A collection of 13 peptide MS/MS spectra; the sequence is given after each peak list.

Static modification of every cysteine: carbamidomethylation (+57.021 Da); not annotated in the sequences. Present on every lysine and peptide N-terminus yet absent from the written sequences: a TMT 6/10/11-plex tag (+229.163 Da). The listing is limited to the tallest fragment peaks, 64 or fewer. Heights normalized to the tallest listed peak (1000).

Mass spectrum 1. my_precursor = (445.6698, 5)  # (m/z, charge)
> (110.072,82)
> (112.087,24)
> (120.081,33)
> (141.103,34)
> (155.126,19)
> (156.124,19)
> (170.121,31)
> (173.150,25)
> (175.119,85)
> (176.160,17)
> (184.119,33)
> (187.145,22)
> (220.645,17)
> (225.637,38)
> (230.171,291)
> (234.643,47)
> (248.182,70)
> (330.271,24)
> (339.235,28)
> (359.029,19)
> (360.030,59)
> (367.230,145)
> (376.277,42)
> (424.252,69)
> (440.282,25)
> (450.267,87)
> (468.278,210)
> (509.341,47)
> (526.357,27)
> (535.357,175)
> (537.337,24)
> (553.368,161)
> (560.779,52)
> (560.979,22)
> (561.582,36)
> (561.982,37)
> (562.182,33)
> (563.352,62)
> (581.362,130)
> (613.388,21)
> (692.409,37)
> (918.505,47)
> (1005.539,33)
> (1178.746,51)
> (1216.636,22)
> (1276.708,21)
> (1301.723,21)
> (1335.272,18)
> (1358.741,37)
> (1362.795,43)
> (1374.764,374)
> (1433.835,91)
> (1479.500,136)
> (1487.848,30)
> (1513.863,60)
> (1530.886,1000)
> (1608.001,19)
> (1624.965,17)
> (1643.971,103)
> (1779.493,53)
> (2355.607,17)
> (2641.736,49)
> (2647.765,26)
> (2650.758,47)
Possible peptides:
1. HTIIPAKSPEKCR: 0.99
Molecular formula: C90[13C]12H173N24[15N]3O25S | Explained intensity: 61% | Protein's organism: Homo sapiens | Neutral mass: 2223.313 Da
Ion assignments: 175.119 y(1)+, 692.409 y(3)+, 918.505 y(5)+, 1005.539 y(6)+, 1362.795 y(7)+, 1433.835 y(8)+, 1530.886 y(9)+, 1643.971 y(10)+, 367.230 b(1)+, 184.119 b(1)++, 468.278 b(2)+, 234.643 b(2)++, 581.362 b(3)+, 1513.863 y(9)-NH3+, 450.267 b(2)-H2O+, 225.637 b(2)-H2O++, 563.352 b(3)-H2O+, 339.235 a(1)+, 440.282 a(2)+, 553.368 a(3)+, 526.357 int(PAK), 613.388 int(PAKS), 110.072 immonium H, 112.087 immonium R-NH3, 230.171 whole tag

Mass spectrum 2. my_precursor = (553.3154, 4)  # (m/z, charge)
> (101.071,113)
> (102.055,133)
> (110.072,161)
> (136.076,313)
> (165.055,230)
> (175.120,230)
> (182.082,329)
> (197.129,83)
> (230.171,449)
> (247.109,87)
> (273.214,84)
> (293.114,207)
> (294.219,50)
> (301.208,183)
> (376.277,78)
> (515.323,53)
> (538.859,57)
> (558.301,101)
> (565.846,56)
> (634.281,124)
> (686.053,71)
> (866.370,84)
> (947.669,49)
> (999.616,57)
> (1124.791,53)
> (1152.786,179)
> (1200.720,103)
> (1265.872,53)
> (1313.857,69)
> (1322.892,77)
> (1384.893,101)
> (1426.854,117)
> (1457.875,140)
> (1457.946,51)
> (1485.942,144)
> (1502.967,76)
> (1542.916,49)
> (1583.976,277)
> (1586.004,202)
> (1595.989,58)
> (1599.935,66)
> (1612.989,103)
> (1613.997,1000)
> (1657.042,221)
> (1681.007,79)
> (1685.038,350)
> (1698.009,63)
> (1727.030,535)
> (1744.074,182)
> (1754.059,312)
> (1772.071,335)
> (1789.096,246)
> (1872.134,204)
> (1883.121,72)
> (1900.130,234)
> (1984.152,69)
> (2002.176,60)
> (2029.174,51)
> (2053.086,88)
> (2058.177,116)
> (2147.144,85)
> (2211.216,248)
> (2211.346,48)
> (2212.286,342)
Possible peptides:
1. APSGGKKATQASQEY: 0.99
Molecular formula: C88[13C]12H163N22[15N]3O30 | Explained intensity: 52% | Protein's organism: Homo sapiens | Neutral mass: 2209.232 Da
Ion assignments: 182.082 y(1)+, 301.208 b(1)+, 1313.857 b(7)+, 1384.893 b(8)+, 1485.942 b(9)+, 1613.997 b(10)+, 1685.038 b(11)+, 1772.071 b(12)+, 1900.130 b(13)+, 2029.174 b(14)+, 293.114 y(2)-H2O+, 1595.989 b(10)-H2O+, 1754.059 b(12)-H2O+, 273.214 a(1)+, 1457.946 a(9)+, 1586.004 a(10)+, 1657.042 a(11)+, 1744.074 a(12)+, 1872.134 a(13)+, 101.071 immonium Q, 102.055 immonium E, 136.076 immonium Y, 230.171 whole tag

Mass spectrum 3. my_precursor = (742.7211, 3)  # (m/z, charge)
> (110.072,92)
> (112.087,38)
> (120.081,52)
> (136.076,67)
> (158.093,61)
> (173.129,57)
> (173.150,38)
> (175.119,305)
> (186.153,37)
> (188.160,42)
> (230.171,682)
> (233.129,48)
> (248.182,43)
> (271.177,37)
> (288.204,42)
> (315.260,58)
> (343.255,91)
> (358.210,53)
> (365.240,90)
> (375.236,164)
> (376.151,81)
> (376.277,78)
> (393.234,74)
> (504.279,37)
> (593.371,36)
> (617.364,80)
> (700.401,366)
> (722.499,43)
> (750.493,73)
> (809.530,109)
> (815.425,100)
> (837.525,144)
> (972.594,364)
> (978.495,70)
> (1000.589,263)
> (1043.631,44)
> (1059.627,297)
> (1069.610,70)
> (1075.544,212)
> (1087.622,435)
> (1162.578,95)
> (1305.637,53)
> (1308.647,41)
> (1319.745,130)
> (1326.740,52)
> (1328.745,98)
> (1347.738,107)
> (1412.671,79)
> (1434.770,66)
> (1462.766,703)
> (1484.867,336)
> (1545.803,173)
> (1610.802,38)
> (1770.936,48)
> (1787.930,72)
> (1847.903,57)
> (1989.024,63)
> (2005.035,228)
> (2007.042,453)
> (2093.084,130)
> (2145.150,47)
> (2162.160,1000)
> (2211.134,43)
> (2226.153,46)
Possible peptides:
1. YKSYSPYDM[+15.9949]LESIR: 0.99
Molecular formula: C95[13C]8H158N20[15N]2O30S | Explained intensity: 63% | Neutral mass: 2225.141 Da
Ion assignments: 175.119 y(1)+, 288.204 y(2)+, 375.236 y(3)+, 504.279 y(4)+, 617.364 y(5)+, 393.234 b(1)+, 750.493 b(2)+, 837.525 b(3)+, 1000.589 b(4)+, 1087.622 b(5)+, 1347.738 b(7)+, 1462.766 b(8)+, 158.093 y(1)-NH3+, 271.177 y(2)-NH3+, 358.210 y(3)-NH3+, 700.401 y(6)-CH4SO+, 815.425 y(7)-CH4SO+, 978.495 y(8)-CH4SO+, 1075.544 y(9)-CH4SO+, 1162.578 y(10)-CH4SO+, 1412.671 y(12)-CH4SO+, 1069.610 b(5)-H2O+, 1545.803 b(9)-CH4SO+, 1787.930 b(11)-CH4SO+, 365.240 a(1)+, 722.499 a(2)+, 809.530 a(3)+, 972.594 a(4)+, 1059.627 a(5)+, 1319.745 a(7)+, 1434.770 a(8)+, 2226.153 prec+, 376.151 int(PYD), 112.087 immonium R-NH3, 136.076 immonium Y, 230.171 whole tag

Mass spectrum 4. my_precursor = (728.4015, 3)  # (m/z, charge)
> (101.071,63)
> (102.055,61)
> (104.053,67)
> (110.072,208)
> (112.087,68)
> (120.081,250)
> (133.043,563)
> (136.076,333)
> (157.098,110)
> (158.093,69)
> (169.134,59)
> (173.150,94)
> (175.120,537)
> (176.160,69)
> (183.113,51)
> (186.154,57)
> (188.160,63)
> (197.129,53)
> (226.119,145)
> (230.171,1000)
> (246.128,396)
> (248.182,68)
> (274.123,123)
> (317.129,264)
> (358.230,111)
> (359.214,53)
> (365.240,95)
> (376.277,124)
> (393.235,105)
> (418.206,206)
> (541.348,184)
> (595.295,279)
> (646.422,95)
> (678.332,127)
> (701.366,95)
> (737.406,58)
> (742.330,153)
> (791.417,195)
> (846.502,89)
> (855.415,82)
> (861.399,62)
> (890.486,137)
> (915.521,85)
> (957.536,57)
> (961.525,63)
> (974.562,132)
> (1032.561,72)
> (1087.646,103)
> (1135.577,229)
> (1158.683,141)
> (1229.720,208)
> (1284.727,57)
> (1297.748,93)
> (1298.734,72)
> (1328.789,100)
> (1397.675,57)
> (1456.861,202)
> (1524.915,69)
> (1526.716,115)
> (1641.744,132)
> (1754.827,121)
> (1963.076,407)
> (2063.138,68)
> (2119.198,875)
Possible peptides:
1. YSDM[+15.9949]IVAAIQAEKNR: 0.99
Molecular formula: C89[13C]8H161N23[15N]2O29S | Explained intensity: 43% | Protein's organism: Homo sapiens | Neutral mass: 2182.183 Da
Ion assignments: 175.120 y(1)+, 646.422 y(3)+, 846.502 y(5)+, 974.562 y(6)+, 1087.646 y(7)+, 1158.683 y(8)+, 1229.720 y(9)+, 1328.789 y(10)+, 393.235 b(1)+, 595.295 b(3)+, 742.330 b(4)+, 855.415 b(5)+, 158.093 y(1)-NH3+, 957.536 y(6)-NH3+, 1524.915 y(12)-CH4SO+, 678.332 b(4)-CH4SO+, 791.417 b(5)-CH4SO+, 890.486 b(6)-CH4SO+, 961.525 b(7)-CH4SO+, 1032.561 b(8)-CH4SO+, 365.240 a(1)+, 101.071 immonium Q, 102.055 immonium E, 104.053 immonium M, 112.087 immonium R-NH3, 136.076 immonium Y, 230.171 whole tag

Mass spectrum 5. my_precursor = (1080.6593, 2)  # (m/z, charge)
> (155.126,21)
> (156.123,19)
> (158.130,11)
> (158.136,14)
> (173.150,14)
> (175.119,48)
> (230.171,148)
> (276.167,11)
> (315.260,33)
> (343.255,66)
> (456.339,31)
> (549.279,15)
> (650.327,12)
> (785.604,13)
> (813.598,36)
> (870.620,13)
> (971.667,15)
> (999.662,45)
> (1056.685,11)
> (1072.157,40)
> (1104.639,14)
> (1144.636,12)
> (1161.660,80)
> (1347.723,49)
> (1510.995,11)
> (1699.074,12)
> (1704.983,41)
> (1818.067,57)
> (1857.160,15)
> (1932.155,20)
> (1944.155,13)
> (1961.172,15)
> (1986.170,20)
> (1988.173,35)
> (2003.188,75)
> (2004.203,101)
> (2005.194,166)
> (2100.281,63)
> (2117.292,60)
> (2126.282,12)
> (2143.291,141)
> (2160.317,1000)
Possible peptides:
1. LLKGEGPKTSWTR: 0.99
Molecular formula: C90[13C]12H169N22[15N]3O25 | Explained intensity: 69% | Protein's organism: Homo sapiens | Neutral mass: 2159.304 Da
Ion assignments: 175.119 y(1)+, 276.167 y(2)+, 549.279 y(4)+, 650.327 y(5)+, 1104.639 y(7)+, 1161.660 y(8)+, 1347.723 y(10)+, 1704.983 y(11)+, 1818.067 y(12)+, 343.255 b(1)+, 456.339 b(2)+, 813.598 b(3)+, 870.620 b(4)+, 999.662 b(5)+, 1056.685 b(6)+, 1510.995 b(8)+, 1699.074 b(10)+, 1144.636 y(8)-NH3+, 315.260 a(1)+, 785.604 a(3)+, 971.667 a(5)+, 1072.157 prec-NH3++, 2160.317 prec+, 230.171 whole tag

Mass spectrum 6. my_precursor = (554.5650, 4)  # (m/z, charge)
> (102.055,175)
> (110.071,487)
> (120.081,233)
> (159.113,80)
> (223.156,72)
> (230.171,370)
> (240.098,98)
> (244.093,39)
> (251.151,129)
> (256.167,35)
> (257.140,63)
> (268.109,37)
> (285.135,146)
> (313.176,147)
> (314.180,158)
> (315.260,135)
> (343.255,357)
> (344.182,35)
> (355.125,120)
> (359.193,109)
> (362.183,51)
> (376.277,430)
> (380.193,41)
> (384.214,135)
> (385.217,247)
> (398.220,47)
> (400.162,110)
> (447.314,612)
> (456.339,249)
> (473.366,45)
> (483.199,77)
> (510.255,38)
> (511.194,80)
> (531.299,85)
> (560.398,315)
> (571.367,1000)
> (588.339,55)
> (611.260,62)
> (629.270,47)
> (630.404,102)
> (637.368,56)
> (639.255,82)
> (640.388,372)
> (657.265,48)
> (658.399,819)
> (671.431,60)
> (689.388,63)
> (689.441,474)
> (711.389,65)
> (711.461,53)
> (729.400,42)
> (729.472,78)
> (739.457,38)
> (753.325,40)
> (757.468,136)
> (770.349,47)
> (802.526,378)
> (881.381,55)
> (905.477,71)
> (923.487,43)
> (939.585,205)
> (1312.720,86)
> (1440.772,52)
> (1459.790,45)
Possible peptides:
1. LLDSVEQDFHLEIAK: 0.99
Molecular formula: C95[13C]8H165N21[15N]2O30 | Explained intensity: 77% | Protein's organism: Homo sapiens | Neutral mass: 2214.231 Da
Ion assignments: 376.277 y(1)+, 447.314 y(2)+, 560.398 y(3)+, 689.441 y(4)+, 802.526 y(5)+, 939.585 y(6)+, 343.255 b(1)+, 456.339 b(2)+, 571.367 b(3)+, 658.399 b(4)+, 757.468 b(5)+, 671.431 y(4)-H2O+, 1312.720 y(9)-NH3+, 1440.772 y(10)-H2O+, 640.388 b(4)-H2O+, 739.457 b(5)-H2O+, 315.260 a(1)+, 630.404 a(4)+, 729.472 a(5)+, 223.156 int(HL-CO), 244.093 int(QD), 251.151 int(HL), 257.140 int(FH-CO), 285.135 int(FH), 362.183 int(HLE-H2O), 380.193 int(HLE), 398.220 int(FHL), 400.162 int(DFH), 102.055 immonium E, 110.071 immonium H, 120.081 immonium F, 230.171 whole tag

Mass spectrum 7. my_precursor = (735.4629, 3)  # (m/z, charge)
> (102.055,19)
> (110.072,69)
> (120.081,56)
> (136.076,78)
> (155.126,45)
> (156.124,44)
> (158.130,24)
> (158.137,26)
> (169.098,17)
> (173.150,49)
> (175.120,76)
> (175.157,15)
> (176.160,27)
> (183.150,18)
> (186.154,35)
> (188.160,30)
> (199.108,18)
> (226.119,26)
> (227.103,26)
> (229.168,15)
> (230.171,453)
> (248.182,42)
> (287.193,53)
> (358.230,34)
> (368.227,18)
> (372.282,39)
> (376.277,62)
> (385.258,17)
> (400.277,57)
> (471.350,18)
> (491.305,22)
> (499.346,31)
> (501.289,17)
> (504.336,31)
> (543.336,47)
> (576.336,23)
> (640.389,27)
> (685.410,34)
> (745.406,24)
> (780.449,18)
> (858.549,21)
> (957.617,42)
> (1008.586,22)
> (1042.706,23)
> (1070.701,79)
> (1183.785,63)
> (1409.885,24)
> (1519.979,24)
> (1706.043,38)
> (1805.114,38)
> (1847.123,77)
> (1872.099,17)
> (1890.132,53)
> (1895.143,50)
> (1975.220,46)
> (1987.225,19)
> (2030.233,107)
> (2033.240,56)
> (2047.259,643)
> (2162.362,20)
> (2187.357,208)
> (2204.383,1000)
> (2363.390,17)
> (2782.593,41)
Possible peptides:
1. GLVGEIIKRFEQK: 0.90
Molecular formula: C93[13C]12H177N22[15N]3O25 | Explained intensity: 44% | Neutral mass: 2203.367 Da
Ion assignments: 376.277 y(1)+, 504.336 y(2)+, 780.449 y(4)+, 1519.979 y(8)+, 1706.043 y(10)+, 1805.114 y(11)+, 287.193 b(1)+, 400.277 b(2)+, 499.346 b(3)+, 685.410 b(5)+, 372.282 a(2)+, 471.350 a(3)+, 2204.383 prec+, 102.055 immonium E, 120.081 immonium F, 230.171 whole tag

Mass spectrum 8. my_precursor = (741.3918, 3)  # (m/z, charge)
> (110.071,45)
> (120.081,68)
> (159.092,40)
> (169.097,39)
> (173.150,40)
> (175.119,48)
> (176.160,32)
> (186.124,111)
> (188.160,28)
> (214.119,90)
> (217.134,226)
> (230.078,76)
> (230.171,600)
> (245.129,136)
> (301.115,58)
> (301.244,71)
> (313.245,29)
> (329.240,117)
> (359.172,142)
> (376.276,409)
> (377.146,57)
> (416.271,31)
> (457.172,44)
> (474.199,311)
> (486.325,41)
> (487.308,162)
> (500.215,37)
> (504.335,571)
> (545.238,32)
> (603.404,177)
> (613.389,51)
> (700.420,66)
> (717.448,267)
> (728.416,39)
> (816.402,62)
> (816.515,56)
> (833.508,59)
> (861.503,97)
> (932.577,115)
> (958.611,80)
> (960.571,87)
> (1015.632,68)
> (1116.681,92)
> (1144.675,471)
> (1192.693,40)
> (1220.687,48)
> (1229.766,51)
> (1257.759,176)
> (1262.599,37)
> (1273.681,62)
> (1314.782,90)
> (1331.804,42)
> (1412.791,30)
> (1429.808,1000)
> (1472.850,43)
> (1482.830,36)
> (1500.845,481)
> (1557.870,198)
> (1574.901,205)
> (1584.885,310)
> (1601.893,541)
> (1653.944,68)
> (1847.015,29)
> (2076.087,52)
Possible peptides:
1. NKCVPYWPEVGMQR: 0.90
Molecular formula: C94[13C]8H158N24[15N]2O25S2 | Explained intensity: 14% | Protein's organism: Homo sapiens | Neutral mass: 2221.154 Da
Ion assignments: 175.119 y(1)+, 816.402 y(7)+, 1262.599 y(10)+, 861.503 b(3)+, 960.571 b(4)+, 1220.687 b(6)+, 833.508 a(3)+, 932.577 a(4)+, 1192.693 a(6)+, 159.092 immonium W, 230.171 whole tag

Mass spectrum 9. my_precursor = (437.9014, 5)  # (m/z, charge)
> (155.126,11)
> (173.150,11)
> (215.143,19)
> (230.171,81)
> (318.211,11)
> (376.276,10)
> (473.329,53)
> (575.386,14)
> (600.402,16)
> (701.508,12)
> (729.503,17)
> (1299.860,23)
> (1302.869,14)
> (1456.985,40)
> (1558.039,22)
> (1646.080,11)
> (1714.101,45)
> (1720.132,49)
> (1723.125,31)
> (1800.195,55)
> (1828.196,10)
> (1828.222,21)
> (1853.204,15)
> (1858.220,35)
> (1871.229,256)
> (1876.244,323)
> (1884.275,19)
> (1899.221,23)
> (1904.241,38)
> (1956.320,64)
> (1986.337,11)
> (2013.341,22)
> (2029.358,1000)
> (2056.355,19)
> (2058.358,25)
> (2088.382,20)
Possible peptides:
1. AAKPKTAKPK: 0.90
Molecular formula: C87[13C]20H186N19[15N]5O22 | Explained intensity: 9% | Protein's organism: Homo sapiens | Neutral mass: 2184.471 Da
Ion assignments: 376.276 y(1)+, 473.329 y(2)+, 1456.985 y(7)+, 729.503 b(3)+, 701.508 a(3)+, 230.171 whole tag

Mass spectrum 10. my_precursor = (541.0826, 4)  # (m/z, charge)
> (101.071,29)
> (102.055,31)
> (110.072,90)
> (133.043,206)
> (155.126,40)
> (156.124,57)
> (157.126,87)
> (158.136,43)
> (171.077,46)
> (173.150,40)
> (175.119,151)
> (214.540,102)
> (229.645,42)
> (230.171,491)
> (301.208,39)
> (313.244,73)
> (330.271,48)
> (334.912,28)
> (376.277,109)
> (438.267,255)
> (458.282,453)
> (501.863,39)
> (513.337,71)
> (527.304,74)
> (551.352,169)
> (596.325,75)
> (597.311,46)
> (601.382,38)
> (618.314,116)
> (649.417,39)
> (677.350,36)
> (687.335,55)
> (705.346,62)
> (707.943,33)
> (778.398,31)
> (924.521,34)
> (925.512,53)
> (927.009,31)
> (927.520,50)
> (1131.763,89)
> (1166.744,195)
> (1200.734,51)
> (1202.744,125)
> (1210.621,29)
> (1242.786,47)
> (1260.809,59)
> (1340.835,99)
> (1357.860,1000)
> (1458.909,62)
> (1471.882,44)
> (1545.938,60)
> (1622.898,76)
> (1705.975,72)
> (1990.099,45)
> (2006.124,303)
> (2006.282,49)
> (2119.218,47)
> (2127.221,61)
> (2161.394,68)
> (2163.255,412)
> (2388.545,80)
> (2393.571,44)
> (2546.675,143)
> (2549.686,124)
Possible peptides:
1. AHLLETTPKAQHK: 0.90
Molecular formula: C89[13C]12H168N23[15N]3O25 | Explained intensity: 21% | Protein's organism: Homo sapiens | Neutral mass: 2160.301 Da
Ion assignments: 376.277 y(1)+, 513.337 y(2)+, 1166.744 y(6)+, 301.208 b(1)+, 438.267 b(2)+, 551.352 b(3)+, 101.071 immonium Q, 102.055 immonium E, 110.072 immonium H, 230.171 whole tag

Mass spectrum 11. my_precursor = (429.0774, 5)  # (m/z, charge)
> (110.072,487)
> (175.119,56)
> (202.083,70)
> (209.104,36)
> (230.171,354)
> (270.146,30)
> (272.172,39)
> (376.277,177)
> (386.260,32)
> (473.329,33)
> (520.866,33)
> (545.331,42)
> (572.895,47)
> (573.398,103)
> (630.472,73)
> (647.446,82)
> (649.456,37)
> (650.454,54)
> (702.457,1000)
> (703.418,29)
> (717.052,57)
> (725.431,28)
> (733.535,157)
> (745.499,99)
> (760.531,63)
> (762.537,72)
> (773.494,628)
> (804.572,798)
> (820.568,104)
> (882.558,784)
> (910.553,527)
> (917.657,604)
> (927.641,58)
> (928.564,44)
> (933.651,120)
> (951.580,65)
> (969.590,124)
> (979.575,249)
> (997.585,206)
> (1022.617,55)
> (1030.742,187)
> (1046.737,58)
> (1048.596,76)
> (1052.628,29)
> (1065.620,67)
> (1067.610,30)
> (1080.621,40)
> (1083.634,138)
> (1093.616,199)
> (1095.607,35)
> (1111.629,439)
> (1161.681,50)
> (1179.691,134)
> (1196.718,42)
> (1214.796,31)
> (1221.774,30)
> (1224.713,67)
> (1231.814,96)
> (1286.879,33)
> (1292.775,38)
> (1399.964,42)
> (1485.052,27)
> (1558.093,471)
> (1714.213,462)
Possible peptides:
1. KDAHSNLLAKK: 0.99
Molecular formula: C85[13C]16H173N21[15N]4O24 | Explained intensity: 72% | Protein's organism: Homo sapiens | Neutral mass: 2140.351 Da
Ion assignments: 376.277 y(1)+, 733.535 y(2)+, 804.572 y(3)+, 917.657 y(4)+, 1030.742 y(5)+, 572.895 y(6)++, 1231.814 y(7)+, 702.457 b(2)+, 773.494 b(3)+, 910.553 b(4)+, 997.585 b(5)+, 1111.629 b(6)+, 1224.713 b(7)+, 1214.796 y(7)-NH3+, 979.575 b(5)-H2O+, 1093.616 b(6)-H2O+, 745.499 a(3)+, 882.558 a(4)+, 969.590 a(5)+, 1083.634 a(6)+, 1196.718 a(7)+, 202.083 int(SN), 209.104 int(AH), 110.072 immonium H, 230.171 whole tag

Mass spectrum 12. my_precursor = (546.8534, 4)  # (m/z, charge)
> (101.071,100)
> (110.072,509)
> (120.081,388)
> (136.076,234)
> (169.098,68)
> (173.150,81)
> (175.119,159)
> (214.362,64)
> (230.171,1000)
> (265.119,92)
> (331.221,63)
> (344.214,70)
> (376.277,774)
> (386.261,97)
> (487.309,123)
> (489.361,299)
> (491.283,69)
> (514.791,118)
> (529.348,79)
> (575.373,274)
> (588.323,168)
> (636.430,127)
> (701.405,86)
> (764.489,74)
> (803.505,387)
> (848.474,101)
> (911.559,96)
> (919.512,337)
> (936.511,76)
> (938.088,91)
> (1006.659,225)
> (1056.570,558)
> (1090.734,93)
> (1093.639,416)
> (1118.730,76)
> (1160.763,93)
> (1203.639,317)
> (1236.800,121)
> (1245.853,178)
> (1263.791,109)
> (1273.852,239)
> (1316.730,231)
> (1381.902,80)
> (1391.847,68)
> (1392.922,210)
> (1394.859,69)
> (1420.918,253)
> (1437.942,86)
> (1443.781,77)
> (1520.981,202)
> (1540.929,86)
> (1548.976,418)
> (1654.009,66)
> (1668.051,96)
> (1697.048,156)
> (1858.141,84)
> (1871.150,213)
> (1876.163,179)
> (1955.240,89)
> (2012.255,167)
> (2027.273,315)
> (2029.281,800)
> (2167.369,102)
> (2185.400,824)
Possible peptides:
1. TKDKLFQFLK: 0.99
Molecular formula: C93[13C]16H178N18[15N]4O23 | Explained intensity: 37% | Protein's organism: Homo sapiens | Neutral mass: 2183.384 Da
Ion assignments: 376.277 y(1)+, 489.361 y(2)+, 636.430 y(3)+, 764.489 y(4)+, 911.559 y(5)+, 1381.902 y(7)+, 331.221 b(1)+, 803.505 b(3)+, 1160.763 b(4)+, 1273.852 b(5)+, 1420.918 b(6)+, 1548.976 b(7)+, 1245.853 a(5)+, 1392.922 a(6)+, 1520.981 a(7)+, 101.071 immonium Q, 120.081 immonium F, 230.171 whole tag

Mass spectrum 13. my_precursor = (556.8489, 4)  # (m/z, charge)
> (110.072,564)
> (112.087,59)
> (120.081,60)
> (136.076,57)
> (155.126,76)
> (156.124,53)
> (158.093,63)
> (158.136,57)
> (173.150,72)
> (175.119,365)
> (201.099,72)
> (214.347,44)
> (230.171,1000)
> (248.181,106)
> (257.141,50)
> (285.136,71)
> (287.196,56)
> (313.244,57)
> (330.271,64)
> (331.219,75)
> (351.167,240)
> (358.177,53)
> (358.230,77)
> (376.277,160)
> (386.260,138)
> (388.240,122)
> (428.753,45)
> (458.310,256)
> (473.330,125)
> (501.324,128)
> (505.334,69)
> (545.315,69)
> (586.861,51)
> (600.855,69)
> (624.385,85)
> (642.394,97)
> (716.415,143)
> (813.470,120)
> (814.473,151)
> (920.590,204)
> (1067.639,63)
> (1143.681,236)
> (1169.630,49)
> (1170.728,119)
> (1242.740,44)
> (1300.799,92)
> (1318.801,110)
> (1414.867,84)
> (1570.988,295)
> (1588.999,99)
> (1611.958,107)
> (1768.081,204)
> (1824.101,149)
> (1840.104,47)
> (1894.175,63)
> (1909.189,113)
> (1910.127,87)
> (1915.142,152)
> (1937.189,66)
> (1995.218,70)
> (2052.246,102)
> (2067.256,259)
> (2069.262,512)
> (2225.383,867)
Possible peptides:
1. THEIKKQVDGLIR: 0.90
Molecular formula: C91[13C]12H177N24[15N]3O26 | Explained intensity: 29% | Neutral mass: 2223.366 Da
Ion assignments: 175.119 y(1)+, 458.310 y(4)+, 1894.175 y(12)+, 331.219 b(1)+, 1824.101 b(10)+, 1937.189 b(11)+, 158.093 y(1)-NH3+, 1909.189 a(11)+, 110.072 immonium H, 112.087 immonium R-NH3, 230.171 whole tag

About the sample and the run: The sample derives from Homo sapiens. The peptides result from digestion with trypsin. Data were collected on Q Exactive HF-X. Peaks come from MaxQuant's processed lists, in which most multiply charged fragments are given as 1+.